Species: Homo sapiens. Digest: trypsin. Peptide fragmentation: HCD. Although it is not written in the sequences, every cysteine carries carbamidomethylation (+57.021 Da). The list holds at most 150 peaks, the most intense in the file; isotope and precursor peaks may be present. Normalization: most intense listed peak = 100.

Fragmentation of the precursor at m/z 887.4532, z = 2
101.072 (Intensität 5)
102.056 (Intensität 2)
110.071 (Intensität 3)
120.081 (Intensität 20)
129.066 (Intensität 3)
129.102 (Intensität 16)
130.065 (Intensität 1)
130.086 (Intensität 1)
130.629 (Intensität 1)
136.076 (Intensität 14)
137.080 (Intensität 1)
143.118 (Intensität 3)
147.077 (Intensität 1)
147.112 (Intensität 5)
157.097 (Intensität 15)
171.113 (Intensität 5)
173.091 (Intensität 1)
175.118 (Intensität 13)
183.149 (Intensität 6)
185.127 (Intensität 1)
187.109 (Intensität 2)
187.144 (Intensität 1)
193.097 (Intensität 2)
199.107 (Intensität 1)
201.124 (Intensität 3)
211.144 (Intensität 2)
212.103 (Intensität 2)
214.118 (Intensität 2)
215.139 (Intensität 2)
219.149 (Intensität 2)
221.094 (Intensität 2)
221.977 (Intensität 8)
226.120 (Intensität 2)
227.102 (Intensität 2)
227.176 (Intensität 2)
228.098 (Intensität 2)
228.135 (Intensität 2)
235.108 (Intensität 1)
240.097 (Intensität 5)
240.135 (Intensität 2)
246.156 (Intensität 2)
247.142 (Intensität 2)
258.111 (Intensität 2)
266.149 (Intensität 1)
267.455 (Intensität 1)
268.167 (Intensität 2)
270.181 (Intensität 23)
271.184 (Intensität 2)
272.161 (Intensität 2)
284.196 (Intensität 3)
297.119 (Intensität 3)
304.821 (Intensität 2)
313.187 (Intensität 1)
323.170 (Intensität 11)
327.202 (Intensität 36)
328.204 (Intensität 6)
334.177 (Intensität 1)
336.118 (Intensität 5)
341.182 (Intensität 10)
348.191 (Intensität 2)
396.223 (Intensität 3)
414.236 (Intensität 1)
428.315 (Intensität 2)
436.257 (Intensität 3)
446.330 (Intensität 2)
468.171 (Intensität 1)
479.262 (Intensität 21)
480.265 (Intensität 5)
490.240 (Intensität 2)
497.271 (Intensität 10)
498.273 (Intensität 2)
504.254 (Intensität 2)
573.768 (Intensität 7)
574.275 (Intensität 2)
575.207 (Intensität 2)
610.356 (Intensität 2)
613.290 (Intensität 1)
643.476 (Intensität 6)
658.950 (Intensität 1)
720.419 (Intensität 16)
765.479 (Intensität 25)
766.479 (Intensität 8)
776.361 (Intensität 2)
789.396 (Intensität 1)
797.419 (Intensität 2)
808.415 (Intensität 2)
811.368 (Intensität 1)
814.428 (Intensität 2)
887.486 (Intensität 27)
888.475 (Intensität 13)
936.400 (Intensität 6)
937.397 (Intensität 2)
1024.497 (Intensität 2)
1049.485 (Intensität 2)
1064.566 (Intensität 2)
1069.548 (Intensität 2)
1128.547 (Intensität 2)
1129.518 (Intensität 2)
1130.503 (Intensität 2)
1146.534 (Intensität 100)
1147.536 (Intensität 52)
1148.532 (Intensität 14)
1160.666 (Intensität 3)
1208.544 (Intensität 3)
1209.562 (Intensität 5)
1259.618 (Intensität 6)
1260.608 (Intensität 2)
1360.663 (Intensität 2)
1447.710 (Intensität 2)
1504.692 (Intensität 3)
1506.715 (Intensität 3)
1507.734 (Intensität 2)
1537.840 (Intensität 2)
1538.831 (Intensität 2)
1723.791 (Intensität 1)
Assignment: (+43.01)-LLGSTIPLCSAQWER - confident
Calculated monoisotopic mass: 1772.8880 Da | Precursor mass error: +2.2 ppm | Explained intensity: 52% | Bond coverage: 11 of 14 | Source protein: Carnitine O-palmitoyltransferase 1, liver isoform (CPT1A, P50416) | Location: 296-310 | Measured neutral mass: 1772.892 Da | Residues the ladder does not order: S10-Q12, W13-E14
Fragment matches: {"101.072": "immonium Q", "102.056": "immonium E", "129.102": "a1", "143.118": "int(LG-CO)", "157.097": "b1", "171.113": "int(LG)", "175.118": "y1", "183.149": "int(IP-CO)", "187.144": "int(TI-CO)", "211.144": "int(IP)", "215.139": "int(TI)", "270.181": "b2", "271.184": "b2 isotope", "327.202": "b3", "328.204": "b3 isotope", "396.223": "b4-H2O", "414.236": "b4", "490.240": "y3", "497.271": "b5-H2O", "498.273": "b5-H2O isotope", "573.768": "y9++", "574.275": "y9++ isotope", "610.356": "b6-H2O", "776.361": "y6", "936.400": "y7", "937.397": "y7 isotope", "1049.485": "y8", "1129.518": "y9-NH3", "1146.534": "y9", "1147.536": "y9 isotope", "1148.532": "y9 2nd isotope", "1259.618": "y10", "1360.663": "y11", "1447.710": "y12"}